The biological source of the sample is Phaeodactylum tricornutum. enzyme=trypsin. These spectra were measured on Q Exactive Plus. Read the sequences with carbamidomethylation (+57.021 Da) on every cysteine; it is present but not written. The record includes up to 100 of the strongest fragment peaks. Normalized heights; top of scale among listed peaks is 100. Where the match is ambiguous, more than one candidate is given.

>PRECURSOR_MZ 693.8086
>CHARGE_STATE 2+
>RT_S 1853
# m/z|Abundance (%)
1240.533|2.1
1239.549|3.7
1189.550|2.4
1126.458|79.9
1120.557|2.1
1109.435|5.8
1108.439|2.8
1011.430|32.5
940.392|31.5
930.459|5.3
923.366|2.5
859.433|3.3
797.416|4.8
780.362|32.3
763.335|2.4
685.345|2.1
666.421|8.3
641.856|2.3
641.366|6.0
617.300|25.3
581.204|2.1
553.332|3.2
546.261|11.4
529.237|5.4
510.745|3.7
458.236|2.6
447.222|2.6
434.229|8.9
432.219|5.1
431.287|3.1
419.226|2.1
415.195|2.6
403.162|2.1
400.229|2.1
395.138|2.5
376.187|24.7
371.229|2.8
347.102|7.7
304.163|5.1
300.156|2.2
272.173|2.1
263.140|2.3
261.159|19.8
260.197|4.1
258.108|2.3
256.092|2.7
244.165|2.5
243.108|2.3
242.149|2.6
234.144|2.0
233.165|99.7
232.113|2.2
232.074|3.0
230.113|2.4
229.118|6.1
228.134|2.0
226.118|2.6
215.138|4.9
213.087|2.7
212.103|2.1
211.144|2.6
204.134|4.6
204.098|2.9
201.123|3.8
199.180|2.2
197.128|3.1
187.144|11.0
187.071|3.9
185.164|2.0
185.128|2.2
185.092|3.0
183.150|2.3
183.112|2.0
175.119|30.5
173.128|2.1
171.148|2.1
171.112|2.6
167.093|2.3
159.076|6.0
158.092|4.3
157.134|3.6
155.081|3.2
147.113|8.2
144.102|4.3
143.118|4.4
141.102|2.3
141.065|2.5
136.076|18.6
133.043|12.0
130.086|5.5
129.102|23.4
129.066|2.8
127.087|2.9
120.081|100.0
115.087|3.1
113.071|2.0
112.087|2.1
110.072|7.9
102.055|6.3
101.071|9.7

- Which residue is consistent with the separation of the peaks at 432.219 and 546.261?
  A residue mass of 114.043, that of asparagine (N), matches the observed gap of 114.042.

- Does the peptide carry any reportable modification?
  No reportable modification.

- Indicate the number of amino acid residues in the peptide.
  Its length is 11 residues.

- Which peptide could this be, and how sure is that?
  1. FIDACYANQER - 0.99

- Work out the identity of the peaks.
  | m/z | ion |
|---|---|
| 175.119 | y1 |
| 304.163 | y2 |
| 432.219 | y3 |
| 546.261 | y4 |
| 617.300 | y5 |
| 780.362 | y6 |
| 940.392 | y7 |
| 1011.430 | y8 |
| 1126.458 | y9 |
| 1239.549 | y10 |
| 261.159 | b2 |
| 376.187 | b3 |
| 447.222 | b4 |
| 158.092 | y1-NH3 |
| 415.195 | y3-NH3 |
| 529.237 | y4-NH3 |
| 763.335 | y6-NH3 |
| 923.366 | y7-NH3 |
| 1108.439 | y9-H2O |
| 1109.435 | y9-NH3 |
| 233.165 | a2 |
| 419.226 | a4 |
| 159.076 | int DA-CO |
| 187.071 | int DA |
| 201.123 | int ID-CO |
| 229.118 | int ID |
| 230.113 | int QE-CO |
| 232.074 | int AC |
| 243.108 | int NQ |
| 258.108 | int QE |
| 300.156 | int IDA |
| 347.102 | int DAC |
| 395.138 | int ACY |
| 101.071 | imm(Q) |
| 102.055 | imm(E) |
| 112.087 | imm(R-NH3) |
| 120.081 | imm(F) |
| 133.043 | imm(C(cam)) |
| 136.076 | imm(Y) |